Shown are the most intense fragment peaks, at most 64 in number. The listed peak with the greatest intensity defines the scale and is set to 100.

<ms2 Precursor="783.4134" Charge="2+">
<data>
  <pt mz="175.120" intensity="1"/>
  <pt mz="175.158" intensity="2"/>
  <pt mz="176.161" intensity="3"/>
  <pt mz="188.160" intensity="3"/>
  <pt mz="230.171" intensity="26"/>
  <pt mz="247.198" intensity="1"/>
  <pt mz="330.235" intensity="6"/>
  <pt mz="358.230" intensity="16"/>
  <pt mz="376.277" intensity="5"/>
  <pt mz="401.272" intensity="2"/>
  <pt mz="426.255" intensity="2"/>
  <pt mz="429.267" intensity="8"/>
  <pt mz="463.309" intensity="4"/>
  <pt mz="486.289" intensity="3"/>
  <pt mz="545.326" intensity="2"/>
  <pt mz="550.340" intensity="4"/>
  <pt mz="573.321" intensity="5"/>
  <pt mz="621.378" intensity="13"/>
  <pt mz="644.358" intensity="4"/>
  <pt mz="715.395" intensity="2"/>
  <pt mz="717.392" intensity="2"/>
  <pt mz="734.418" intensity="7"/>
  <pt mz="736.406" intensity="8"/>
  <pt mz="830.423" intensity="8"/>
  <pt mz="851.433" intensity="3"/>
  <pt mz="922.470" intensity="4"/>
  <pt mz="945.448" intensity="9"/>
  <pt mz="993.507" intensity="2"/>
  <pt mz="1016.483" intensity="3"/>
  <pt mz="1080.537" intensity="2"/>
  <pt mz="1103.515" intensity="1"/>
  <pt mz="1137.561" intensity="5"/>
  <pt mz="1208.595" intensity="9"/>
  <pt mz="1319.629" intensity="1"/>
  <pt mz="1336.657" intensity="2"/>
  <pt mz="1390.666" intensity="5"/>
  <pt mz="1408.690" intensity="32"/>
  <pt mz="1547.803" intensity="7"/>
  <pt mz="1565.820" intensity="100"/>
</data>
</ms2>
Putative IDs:
1) [+229.1629]-QAGSAADDASSK[+229.1629], probability 0.99
Monoisotopic mass: 1564.8099 Da; Matched intensity: 79%
Fragment assignments:
p: 1565.820
whole tag: 230.171
b1: 358.230
y4: 621.378
b8: 945.448
y11: 1208.595
y5: 736.406
b2: 429.267
b7: 830.423
a1: 330.235
y1: 376.277
y10: 1137.561
b4: 573.321
y7: 922.470
y2: 463.309
y3: 550.340
b5: 644.358
y6: 851.433
b3: 486.289
b9: 1016.483
b6: 715.395
a2: 401.272
y9: 1080.537
a4: 545.326
y8: 993.507
b10: 1103.515

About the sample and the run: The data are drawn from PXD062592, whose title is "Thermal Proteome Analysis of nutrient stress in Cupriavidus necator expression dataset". Organism(s): Cupriavidus necator H16. Sample conditions: strain: H16; material: cells. The peptides come from proteins digested with trypsin. The mass spectrometer used for acquisition was Q Exactive. Where isotope peaks gave a fragment's charge, it was converted to its singly charged m/z.